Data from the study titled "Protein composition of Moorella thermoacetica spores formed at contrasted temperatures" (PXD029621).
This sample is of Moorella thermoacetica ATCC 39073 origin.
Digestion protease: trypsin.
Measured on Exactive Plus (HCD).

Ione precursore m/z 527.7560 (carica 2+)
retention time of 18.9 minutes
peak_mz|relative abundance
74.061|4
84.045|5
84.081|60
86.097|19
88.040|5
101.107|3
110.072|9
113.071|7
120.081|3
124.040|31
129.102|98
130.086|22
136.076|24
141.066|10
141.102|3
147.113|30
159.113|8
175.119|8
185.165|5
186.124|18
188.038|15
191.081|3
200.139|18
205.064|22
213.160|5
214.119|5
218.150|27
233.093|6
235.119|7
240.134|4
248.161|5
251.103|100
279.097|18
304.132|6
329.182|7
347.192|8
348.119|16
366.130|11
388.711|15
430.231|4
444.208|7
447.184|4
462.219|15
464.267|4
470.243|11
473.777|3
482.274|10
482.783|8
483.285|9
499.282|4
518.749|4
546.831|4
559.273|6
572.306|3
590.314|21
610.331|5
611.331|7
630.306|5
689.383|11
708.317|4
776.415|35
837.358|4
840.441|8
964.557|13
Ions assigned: 251.103 = a2, 129.102 = y1-H2O, 84.081 = imm K-NH3, 776.415 = y7, 147.113 = y1, 218.150 = y2, 136.076 = imm Y, 130.086 = y1-NH3, 590.314 = y5, 200.139 = y2-H2O, 279.097 = b2, 348.119 = b3-H2O, 388.711 = y7(2+), 462.219 = y4, 689.383 = y6, 470.243 = y8(2+), 366.130 = b3, 347.192 = y3, 329.182 = y3-H2O, 444.208 = y4-H2O, 84.045 = imm E-H2O, 88.040 = a1, 837.358 = b7, 708.317 = b6, 447.184 = b4-H2O, 518.749 = precursor-H2O(2+), 430.231 = int SVKD, 572.306 = y5-H2O, 101.107 = imm K
Putative peptide: DYSVKDEAK
Match probability: 99%
Mods: none
Mass error: -0.4 ppm
Intensity explained: 67%
Backbone bonds with an ion: 8 of 8
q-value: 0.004
Precursor neutral mass: 1053.497 Da
Specificity: one end was not made by the enzyme
Order not fixed by the main ion series: none